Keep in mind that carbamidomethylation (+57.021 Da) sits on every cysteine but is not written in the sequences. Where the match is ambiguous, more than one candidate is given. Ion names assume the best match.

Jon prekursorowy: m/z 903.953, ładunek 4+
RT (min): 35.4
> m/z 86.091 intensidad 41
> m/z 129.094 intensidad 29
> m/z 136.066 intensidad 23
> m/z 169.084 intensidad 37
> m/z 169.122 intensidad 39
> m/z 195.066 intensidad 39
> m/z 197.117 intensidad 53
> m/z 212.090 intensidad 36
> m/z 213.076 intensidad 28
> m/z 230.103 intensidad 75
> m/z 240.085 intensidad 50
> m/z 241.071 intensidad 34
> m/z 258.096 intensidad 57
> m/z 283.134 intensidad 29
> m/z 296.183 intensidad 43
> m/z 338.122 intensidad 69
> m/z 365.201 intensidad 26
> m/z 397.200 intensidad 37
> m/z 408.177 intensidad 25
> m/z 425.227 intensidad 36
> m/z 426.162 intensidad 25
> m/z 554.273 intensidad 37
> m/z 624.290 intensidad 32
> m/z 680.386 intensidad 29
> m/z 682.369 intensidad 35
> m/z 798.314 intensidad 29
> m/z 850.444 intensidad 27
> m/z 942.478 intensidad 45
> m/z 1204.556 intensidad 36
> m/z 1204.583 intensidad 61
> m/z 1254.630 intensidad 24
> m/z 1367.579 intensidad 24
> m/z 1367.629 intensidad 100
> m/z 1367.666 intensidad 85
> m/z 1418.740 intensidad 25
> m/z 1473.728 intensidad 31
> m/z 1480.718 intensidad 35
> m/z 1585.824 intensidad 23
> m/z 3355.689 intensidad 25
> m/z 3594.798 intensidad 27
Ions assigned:
  680.386 y5
  942.478 y7 +FD
  1204.583 y9 +FD
  1367.666 y10 +Y
  1480.718 y11 +I
  3355.689 y30
  554.273 b10++
  1585.824 y28-NH3++
  408.177 b4-H2O
  397.200 internal-PAVE
  426.162 internal-YFD
  682.369 internal-PVVEEK
Leading candidate: QEPAPVVEEKPAVESGTIIASIYFDFDKYEIK
Assignment confidence: about even, 55%
Lower-ranked matches: none

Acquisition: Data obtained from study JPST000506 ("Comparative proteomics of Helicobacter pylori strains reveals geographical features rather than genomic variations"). The sample: organism: Helicobacter pylori. Cleavage enzyme: trypsin.